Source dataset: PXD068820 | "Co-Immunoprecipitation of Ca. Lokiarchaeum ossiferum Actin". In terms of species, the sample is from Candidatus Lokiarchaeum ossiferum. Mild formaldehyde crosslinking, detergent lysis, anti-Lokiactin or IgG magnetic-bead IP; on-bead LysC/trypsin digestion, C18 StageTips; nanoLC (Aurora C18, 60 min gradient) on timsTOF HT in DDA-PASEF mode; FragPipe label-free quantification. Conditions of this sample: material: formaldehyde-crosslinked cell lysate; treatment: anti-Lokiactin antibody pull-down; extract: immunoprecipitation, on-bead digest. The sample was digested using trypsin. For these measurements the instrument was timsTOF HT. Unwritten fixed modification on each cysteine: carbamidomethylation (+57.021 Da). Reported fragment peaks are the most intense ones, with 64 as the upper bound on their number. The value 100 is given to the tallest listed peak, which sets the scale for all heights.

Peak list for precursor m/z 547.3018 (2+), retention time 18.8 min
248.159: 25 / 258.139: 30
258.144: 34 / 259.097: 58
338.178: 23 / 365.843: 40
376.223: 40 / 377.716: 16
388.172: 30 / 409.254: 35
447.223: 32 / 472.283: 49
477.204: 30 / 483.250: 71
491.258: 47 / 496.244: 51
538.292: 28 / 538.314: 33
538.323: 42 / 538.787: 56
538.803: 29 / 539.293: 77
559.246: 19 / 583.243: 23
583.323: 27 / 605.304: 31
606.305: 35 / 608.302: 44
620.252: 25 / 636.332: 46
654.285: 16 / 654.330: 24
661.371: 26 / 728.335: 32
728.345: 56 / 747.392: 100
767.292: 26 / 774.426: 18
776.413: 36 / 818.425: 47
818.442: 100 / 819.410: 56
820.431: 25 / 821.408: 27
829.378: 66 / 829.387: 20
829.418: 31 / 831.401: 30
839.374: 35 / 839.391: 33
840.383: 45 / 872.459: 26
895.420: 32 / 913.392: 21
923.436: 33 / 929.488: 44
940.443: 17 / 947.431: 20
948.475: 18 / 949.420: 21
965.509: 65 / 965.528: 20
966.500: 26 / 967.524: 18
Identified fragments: 376.223 = y3 +TQK, 747.392 = y7, 818.442 = y8 +A, 965.509 = y9 +F, 483.250 = y9++, 491.258 = b5, 605.304 = b6 +N, 258.144 = y2-NH3, 472.283 = y4-NH3, 948.475 = y9-NH3, 929.488 = b9-H2O, 538.292 = prec-H2O++, 538.787 = prec-NH3++
Match: KFASGNLTQK [98%]
Chemical formula: C48H80N14O15
Calculated mass: 1092.5928 Da
Error: -3.4 ppm
Share of listed intensity explained: 29%
Bonds covered: 6 of 9
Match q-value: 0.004
From protein: IFT52 GIFT domain-containing protein (NEF87_003477, A0ABY6HUI4)
Protein positions: 459-468
Species: Candidatus Lokiarchaeum
Precursor neutral mass: 1092.589 Da